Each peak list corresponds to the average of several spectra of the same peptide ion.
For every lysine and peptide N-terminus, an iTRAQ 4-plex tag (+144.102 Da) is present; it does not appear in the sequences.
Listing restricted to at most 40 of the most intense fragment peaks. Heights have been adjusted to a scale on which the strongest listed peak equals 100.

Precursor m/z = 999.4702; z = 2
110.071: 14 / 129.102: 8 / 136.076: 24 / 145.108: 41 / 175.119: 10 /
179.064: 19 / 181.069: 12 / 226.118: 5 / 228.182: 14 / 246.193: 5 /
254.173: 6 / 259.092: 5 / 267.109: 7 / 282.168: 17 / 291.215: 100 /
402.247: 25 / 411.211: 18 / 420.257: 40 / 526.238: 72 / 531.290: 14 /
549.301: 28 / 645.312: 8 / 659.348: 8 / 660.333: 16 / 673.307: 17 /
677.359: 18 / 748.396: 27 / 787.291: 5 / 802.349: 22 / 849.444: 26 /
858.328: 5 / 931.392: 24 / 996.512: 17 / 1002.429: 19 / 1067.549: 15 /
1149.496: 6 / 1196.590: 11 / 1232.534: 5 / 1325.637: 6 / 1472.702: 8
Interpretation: HEDFEEAFTAQEEK
Match probability: 99%
Modified residues: only the fixed ones; Elemental formula: C82[13C]6H128N20[15N]2O31; Explained intensity: 85%; Bonds covered: 13 of 13; Residues the ladder does not order: none
What each peak is:
291.22: y1
526.24: b3
145.11: whole tag
420.26: y2
549.30: y3
748.40: y5
849.44: y6
402.25: y2-18
931.39: b6
802.35: b5
1002.43: b7
411.21: b2
677.36: y4
282.17: b1
996.51: y7
673.31: b4
660.33: y4-17
1067.55: y8
110.07: immonium H
531.29: y3-18
1196.59: y9
645.31: a4
659.35: y4-18
1472.70: y11
254.17: a1
1149.50: b8
1325.64: y10
1232.53: b9-18
259.09: int EE

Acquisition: Sample: Plasmodium falciparum. Fragmentation technique: HCD.